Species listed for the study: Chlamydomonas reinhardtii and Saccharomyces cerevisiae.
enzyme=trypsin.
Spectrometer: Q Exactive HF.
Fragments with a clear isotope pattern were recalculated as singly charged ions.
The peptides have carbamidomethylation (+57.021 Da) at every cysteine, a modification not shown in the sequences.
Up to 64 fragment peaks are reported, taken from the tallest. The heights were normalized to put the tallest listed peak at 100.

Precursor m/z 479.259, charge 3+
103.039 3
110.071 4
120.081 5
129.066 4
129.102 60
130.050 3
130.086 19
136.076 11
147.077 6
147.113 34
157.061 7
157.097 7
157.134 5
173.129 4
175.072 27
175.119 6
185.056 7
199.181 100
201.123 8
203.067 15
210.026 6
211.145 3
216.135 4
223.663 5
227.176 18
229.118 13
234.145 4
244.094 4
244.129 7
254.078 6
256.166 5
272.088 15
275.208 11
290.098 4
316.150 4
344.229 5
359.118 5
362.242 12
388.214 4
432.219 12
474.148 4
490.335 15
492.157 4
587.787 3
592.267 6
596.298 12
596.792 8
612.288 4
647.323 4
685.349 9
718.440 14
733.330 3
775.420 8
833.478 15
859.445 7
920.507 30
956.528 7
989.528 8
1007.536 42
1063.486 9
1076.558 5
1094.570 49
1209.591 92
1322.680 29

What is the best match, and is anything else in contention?
IIDSSSDLDKSKK (prob. 99%)

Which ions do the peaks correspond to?
147.11 y1 | 275.21 y2 | 362.24 y3 | 490.34 y4 | 718.44 y6 | 833.48 y7 | 920.51 y8 | 1007.54 y9 | 1094.57 y10 | 1209.59 y11 | 1322.68 y12 | 227.18 b2 | 129.10 y1-H2O | 130.09 y1-NH3 | 344.23 y3-H2O | 989.53 y9-H2O | 1076.56 y10-H2O | 596.30 y11-H2O++ | 596.79 y11-NH3++ | 199.18 a2 | 147.08 internal SS-CO | 157.06 internal SS-H2O | 175.07 internal SS | 185.06 internal DS-H2O | 201.12 internal ID-CO | 203.07 internal DS | 216.14 internal KS | 229.12 internal ID | 244.13 internal DK | 272.09 internal DSS-H2O | 290.10 internal DSS | 316.15 internal IDS

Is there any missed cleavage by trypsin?
The peptide has 2, after K10 and K12.